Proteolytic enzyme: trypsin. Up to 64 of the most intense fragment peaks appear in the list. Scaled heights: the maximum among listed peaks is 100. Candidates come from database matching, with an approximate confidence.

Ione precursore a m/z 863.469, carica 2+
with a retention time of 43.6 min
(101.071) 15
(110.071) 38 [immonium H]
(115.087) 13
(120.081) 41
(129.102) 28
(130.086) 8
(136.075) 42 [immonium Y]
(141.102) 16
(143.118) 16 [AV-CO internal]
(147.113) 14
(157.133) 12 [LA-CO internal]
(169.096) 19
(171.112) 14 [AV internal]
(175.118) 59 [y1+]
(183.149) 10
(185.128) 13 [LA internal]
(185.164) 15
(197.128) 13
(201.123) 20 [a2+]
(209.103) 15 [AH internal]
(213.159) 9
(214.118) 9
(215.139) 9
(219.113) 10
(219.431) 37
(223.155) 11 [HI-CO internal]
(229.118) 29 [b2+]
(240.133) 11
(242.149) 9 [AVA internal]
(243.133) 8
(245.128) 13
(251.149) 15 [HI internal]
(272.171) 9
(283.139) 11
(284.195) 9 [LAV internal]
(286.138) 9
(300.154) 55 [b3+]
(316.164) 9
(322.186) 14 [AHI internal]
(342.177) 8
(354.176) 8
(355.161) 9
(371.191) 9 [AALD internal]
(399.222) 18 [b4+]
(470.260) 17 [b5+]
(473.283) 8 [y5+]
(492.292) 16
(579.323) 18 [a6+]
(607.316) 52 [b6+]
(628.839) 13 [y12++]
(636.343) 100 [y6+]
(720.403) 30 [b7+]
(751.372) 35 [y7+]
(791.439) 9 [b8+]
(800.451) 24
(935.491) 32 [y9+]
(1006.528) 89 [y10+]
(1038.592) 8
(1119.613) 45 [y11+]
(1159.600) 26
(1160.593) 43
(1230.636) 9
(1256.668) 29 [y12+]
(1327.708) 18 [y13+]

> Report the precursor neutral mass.
Taking the proton mass 1.00728 off the m/z and then multiplying by 2 gives 1724.923 Da.

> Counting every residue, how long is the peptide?
It has 17 residues.

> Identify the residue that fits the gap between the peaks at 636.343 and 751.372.
Spacing 115.029 -> aspartate (D), residue mass 115.027.

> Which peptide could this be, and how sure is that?
DLAVAHIAALDYLAGGR
Posterior probability: 0.99

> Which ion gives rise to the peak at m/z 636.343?
You are looking at y6+ at m/z 636.343, which corresponds to the last 6 residues (YLAGGR), charge 1+.

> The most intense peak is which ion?
It is y6+ at m/z 636.343: the last 6 residues (YLAGGR), charge 1+.